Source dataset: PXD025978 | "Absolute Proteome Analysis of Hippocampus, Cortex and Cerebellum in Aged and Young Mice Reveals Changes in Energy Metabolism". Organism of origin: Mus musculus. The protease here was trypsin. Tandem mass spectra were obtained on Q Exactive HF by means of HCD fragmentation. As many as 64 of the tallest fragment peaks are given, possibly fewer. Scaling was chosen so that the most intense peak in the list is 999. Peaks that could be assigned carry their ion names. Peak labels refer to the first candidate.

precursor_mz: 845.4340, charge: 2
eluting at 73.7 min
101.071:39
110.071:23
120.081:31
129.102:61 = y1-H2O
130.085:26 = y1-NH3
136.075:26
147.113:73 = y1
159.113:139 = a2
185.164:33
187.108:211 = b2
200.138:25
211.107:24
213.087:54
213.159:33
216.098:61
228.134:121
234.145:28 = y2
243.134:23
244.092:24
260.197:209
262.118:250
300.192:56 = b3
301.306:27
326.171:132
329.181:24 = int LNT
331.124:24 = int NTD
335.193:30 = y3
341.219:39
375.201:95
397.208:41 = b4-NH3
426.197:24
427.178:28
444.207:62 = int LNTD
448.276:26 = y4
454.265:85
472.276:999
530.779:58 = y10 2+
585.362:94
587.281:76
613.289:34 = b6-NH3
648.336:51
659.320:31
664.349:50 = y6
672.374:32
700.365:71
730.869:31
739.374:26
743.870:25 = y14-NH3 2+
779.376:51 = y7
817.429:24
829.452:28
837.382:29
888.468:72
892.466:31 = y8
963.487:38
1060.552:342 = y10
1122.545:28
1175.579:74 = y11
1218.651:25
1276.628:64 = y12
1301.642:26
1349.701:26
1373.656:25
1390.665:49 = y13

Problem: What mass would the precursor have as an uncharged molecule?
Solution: (m/z − 1.00728) × 2 = 1688.853 Da.

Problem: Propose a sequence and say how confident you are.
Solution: SVLNTDPALDSELTSK - confident, 99%

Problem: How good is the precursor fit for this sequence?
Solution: Theoretical m/z = 845.4307, thus error = +3.9 ppm.

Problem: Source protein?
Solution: Dipeptidyl peptidase 3 (Dpp3, Q99KK7), residues 218 to 233 (not unique: other genes encoding it, 1).

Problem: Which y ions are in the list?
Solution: y1, y2, y3, y4, y6, y7, y8, y10, y11, y12 and y13.